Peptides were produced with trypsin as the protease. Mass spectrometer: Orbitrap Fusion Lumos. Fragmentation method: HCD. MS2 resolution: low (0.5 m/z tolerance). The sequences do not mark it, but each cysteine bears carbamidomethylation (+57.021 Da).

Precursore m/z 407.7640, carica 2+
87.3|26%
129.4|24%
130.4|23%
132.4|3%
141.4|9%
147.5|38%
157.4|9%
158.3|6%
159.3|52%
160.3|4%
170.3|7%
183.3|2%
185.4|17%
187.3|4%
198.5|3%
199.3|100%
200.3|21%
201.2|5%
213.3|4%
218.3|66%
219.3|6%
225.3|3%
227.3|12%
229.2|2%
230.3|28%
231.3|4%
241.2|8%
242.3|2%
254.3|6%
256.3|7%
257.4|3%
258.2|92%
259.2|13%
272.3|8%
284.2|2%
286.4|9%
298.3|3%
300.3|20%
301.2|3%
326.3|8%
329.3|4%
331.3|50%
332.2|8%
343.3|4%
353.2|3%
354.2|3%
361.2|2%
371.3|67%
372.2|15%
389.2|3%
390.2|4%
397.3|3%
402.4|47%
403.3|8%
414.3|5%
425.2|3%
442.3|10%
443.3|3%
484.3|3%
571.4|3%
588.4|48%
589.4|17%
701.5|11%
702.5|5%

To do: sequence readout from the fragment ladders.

Converting the precursor at m/z 407.7640 (2+) to neutral mass gives 813.513 Da.

y ladder (C-terminus first), start = water + proton (19.018):
y2 218.3: +199.3 = a gap (could be A + K/Q, in either order)
y3 331.3: +113.0 = L/I
y4 402.4: +71.1 = A
y5 588.4: +186.0 = W
y6 701.5: +113.1 = L/I
From the last y ion to the whole peptide (MH+): 113.0 = L/I

b-ion series, N-terminus onward, starting at 1.007 (a proton):
b2 227.3: +226.3 = a gap (could be E + P, or L/I + L/I, in either order)
b4 484.3: +257.0 = a gap (could be A + W, or C(+57.02) + P, or E + K/Q, or R + T, in either order)
Delta mass, final b ion to full peptide (MH+ minus water): 312.2 = tentatively R + R

The steps fix LLWAL<gap 199.3>, where a mass stands for residues that they leave open. Leu and Ile weigh the same, so both are written L.

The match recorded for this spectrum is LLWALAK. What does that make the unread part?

Gap 199.3 -> AK (199.132)
The whole peptide comes to 813.511 Da, against 813.513 measured.

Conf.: almost certain
Peak assignments:
218.3 y2
331.3 y3
402.4 y4
588.4 y5
701.5 y6
227.3 b2
484.3 b4
571.4 y5-NH3
199.3 a2
159.3 imm(W)
403.3 y4 iso1
589.4 y5 iso1
702.5 y6 iso1